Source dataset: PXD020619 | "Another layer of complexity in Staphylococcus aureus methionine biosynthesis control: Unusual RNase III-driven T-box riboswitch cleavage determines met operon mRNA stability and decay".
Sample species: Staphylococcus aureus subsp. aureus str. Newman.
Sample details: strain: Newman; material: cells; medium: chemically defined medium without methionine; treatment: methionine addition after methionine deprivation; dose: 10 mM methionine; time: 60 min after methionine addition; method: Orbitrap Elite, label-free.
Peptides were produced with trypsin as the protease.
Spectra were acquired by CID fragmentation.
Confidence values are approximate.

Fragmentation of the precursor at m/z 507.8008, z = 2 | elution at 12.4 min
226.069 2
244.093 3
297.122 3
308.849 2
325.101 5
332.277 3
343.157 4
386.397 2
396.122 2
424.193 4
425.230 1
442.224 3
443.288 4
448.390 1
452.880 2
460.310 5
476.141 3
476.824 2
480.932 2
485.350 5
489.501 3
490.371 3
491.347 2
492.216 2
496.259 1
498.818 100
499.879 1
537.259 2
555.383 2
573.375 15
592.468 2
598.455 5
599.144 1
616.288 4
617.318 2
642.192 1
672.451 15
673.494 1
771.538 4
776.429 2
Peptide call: ENVVLQK[Carbamidomethyl]K (65%) / ENVVLQKK[Carbamidomethyl] (5%)
Precursor neutral mass: 1013.587 Da
Fragment assignments under the best match:
p-18(2+)	498.818
y4	573.375
y5	672.451
y7(2+)	443.288
y6	771.538
b3	343.157
b4	442.224
b2	244.093